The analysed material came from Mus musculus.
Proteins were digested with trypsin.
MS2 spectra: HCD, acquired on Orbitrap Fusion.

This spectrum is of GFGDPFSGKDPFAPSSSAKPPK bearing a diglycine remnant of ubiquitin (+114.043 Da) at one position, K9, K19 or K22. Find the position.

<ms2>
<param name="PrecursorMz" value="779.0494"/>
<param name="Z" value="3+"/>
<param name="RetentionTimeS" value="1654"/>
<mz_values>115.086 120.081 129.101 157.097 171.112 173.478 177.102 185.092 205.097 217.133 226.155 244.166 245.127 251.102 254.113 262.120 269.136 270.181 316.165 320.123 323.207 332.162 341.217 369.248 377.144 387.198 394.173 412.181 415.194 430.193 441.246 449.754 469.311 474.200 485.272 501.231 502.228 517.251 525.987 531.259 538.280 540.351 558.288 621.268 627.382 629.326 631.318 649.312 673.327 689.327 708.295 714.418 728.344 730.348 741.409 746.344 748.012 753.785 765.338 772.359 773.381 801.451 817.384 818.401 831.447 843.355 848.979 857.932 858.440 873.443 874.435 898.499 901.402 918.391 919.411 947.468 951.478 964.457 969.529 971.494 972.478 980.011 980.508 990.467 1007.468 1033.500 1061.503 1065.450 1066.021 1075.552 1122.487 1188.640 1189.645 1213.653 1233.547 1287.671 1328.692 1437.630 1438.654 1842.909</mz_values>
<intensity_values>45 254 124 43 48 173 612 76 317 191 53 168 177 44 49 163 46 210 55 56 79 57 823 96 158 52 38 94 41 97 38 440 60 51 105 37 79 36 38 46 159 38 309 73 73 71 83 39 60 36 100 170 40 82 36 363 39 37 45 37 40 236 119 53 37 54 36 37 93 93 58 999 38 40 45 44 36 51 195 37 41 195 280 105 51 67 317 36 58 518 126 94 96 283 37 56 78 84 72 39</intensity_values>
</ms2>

Checked against y9²⁺ at 449.754, y9 at 898.499 and y12 at 1213.653: K9 fits, no fit for K19. It is K9, and not K22, that fits y3 at 341.217, y9²⁺ at 449.754 and y9 at 898.499. Answer: K9 (GFGDPFSGK[GG]DPFAPSSSAKPPK).

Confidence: 99%
Ion assignments: imm. F (120.081), y1-H2O (129.101), int. PS-CO (157.097), y3²⁺ (171.112), a2 (177.102), int. PS (185.092), b2 (205.097), int. PF-CO (217.133), y2-H2O (226.155), y2 (244.166), int. PF (245.127), b3 (262.120), int. PFA (316.165), int. FGD (320.123), y3-H2O (323.207), int. PFS (332.162), y3 (341.217), b4 (377.144), int. SGK[GG] (387.198), int. GK[GG]D (415.194), int. PSSSA (430.193), y9-NH3²⁺ (441.246), y9²⁺ (449.754), y4 (469.311), b5 (474.200), y10²⁺ (485.272), int. SGK[GG]D (502.228), y5 (540.351), int. PSSSAK (558.288), b6 (621.268), y6 (627.382), int. PFSGK[GG] (631.318), b7 (708.295), y7 (714.418), int. PFSGK[GG]D (746.344), precursor-NH3³⁺ (773.381), y8 (801.451), y16²⁺ (857.932), y9 (898.499), y10 (969.529), y18-NH3²⁺ (971.494), y18²⁺ (980.011), y18²⁺ isotope (980.508), b9 (1007.468), y20²⁺ (1066.021), b10 (1122.487), y12 (1213.653), y13 (1328.692), b13 (1437.630)